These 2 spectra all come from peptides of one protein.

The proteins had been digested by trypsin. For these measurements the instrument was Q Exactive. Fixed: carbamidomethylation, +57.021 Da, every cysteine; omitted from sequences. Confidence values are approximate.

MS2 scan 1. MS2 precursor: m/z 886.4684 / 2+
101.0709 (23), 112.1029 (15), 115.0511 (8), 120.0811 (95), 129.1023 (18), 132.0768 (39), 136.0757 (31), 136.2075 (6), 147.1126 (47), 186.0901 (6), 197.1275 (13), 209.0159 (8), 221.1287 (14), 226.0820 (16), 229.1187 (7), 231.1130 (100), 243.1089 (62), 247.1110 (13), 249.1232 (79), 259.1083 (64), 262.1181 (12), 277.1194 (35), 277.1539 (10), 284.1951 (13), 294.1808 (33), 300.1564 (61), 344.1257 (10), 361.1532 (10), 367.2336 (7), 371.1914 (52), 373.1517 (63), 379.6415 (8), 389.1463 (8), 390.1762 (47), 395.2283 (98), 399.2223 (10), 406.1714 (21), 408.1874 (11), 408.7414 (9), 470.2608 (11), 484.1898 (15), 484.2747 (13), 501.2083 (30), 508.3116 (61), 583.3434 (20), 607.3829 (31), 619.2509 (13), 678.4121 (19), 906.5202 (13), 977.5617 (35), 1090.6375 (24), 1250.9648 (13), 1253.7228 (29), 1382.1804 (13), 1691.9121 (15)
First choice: EFNQYLADLAVITFK
Confidence in the match: confident
Fragment assignments:
101.0709  imm(Q)
120.0811  imm(F)
129.1023  y1-H2O
136.0757  imm(Y)
147.1126  y1
229.1187  int DL
243.1089  int NQ
249.1232  a2
259.1083  b2-H2O
262.1181  int FN
277.1194  b2
277.1539  y2-NH3
284.1951  int LAV
294.1808  y2
300.1564  int LAD
371.1914  int ADLA
373.1517  b3-H2O
390.1762  int FNQ
395.2283  y3
399.2223  int DLAV
406.1714  int NQY
501.2083  b4-H2O
508.3116  y4
607.3829  y5
678.4121  y6
906.5202  y8
977.5617  y9
1090.6375  y10
1253.7228  y11

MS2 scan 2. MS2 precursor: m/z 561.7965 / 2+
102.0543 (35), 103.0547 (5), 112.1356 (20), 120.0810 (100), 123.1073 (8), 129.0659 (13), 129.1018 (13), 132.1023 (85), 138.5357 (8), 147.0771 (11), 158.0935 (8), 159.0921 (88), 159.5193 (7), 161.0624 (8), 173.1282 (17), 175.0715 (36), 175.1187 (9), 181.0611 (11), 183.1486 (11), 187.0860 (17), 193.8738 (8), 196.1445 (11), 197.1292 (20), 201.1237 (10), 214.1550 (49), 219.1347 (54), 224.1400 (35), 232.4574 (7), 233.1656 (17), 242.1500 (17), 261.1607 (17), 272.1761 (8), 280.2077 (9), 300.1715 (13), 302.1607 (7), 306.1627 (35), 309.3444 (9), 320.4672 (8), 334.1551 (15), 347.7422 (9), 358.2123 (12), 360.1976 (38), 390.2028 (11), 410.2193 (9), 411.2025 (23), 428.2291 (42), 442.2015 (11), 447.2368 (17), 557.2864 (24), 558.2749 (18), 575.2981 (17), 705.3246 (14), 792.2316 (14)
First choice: QLWFIESSL
Confidence in the match: confident
Fragment assignments:
102.0543  imm(E)
120.0810  imm(F)
132.1023  y1
147.0771  int SS-CO
159.0921  imm(W)
175.0715  int SS
201.1237  y2-H2O
214.1550  a2
219.1347  y2
224.1400  b2-H2O
233.1656  int FI-CO
242.1500  b2
261.1607  int FI
272.1761  int LW-CO
300.1715  int LW
306.1627  y3
334.1551  int WF
390.2028  int FIE
410.2193  b3-H2O
411.2025  b3-NH3
428.2291  b3
447.2368  int LWF
557.2864  b4-H2O
558.2749  b4-NH3
575.2981  b4

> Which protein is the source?
Neutrophil-activating protein A (TPE_0924, S5ZTE7, Treponema pedis).

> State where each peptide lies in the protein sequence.
EFNQYLADLAVITFK (6-20), QLWFIESSL (135-143).

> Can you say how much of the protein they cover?
24 of the 143 residues, or 17%.